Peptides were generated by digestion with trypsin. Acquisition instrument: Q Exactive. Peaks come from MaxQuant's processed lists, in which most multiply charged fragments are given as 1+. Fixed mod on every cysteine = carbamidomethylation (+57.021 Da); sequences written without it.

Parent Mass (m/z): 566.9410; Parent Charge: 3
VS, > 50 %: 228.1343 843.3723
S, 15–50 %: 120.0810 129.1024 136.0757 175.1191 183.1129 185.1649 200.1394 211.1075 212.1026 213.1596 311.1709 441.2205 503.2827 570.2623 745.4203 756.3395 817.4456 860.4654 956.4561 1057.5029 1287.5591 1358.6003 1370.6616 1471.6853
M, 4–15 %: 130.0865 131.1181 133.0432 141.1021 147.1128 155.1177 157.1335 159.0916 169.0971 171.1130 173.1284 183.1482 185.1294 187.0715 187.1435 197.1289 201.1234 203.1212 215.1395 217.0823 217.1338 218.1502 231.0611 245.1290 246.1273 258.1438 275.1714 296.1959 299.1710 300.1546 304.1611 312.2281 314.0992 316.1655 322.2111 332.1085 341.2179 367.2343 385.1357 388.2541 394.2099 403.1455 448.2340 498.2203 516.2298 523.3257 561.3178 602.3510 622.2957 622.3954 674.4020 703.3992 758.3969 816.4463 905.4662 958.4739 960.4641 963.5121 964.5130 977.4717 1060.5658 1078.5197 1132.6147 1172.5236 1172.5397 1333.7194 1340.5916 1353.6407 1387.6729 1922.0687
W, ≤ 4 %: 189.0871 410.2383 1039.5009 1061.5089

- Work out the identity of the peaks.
  175.1191 is y1 +R | 304.1611 is y2 +E | 441.2205 is y3 +H | 570.2623 is y4 +E | 756.3395 is y5 +W | 843.3723 is y6 +S | 956.4561 is y7 +L | 1057.5029 is y8 +T | 1172.5397 is y9 +D | 1287.5591 is y10 +D | 1358.6003 is y11 +A | 1471.6853 is y12 +L | 228.1343 is b2 +IN | 341.2179 is b3 +L | 1039.5009 is y8-H2O | 1340.5916 is y11-H2O | 211.1075 is b2-NH3 | 200.1394 is a2 | 299.1710 is int NLA | 300.1546 is int LAD | 314.0992 is int DDT-H2O | 332.1085 is int DDT | 403.1455 is int ADDT | 159.0916 is imm. W

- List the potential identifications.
  INLADDTLSWEHER, very high, 99%